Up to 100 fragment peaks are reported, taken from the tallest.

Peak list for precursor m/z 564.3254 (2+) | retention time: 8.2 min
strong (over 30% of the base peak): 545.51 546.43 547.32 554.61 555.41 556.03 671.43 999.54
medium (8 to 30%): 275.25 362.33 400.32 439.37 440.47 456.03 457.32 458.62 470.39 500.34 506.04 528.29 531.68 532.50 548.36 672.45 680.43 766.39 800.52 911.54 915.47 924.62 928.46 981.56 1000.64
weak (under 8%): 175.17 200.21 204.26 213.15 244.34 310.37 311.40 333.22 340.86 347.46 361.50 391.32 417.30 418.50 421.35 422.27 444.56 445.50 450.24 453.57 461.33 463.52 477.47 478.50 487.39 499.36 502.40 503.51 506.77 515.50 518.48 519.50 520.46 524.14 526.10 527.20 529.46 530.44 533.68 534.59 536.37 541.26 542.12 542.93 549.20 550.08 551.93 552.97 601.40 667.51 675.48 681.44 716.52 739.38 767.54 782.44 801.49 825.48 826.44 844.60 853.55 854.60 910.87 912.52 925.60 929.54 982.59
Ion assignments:
204.26	y2 +GK
275.25	y3 +A
362.33	y4 +S
461.33	y5 +V
671.43	y7 +PI
800.52	y8 +E
928.46	y9 +Q
999.54	y10 +A
500.34	y10++
200.21	b2 +KA
457.32	b4 +QE
667.51	b6 +PI
766.39	b7 +V
853.55	b8 +S
924.62	b9 +A
981.56	b10 +G
911.54	y9-NH3
456.03	y9-H2O++
310.37	b3-H2O
439.37	b4-H2O
536.37	b5-H2O
555.41	precursor-H2O++
672.45	y7 isotope
767.54	b7 isotope
801.49	y8 isotope
854.60	b8 isotope
925.60	b9 isotope
929.54	y9 isotope
1000.64	y10 isotope
Proposed peptide: KAQEPIVSAGK
Assignment confidence: near certain
Lower-ranked matches: none
Mods: none | Formula: C49H86N14O16 | Theoretical neutral mass: 1126.6346 Da | Precursor mass error: +1.4 ppm | Matched intensity: 39% | Bonds covered: 9 of 10 | Residues whose order the peaks leave open: P5-I6

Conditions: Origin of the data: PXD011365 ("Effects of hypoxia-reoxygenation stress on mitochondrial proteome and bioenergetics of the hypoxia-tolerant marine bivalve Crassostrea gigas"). The sample was prepared from Magallana gigas. Experimental condition: material: gill mitochondria. Cleaved with trypsin. The technique used to fragment the peptides was CID. Fragment masses are of low resolution, good to about 0.5 m/z.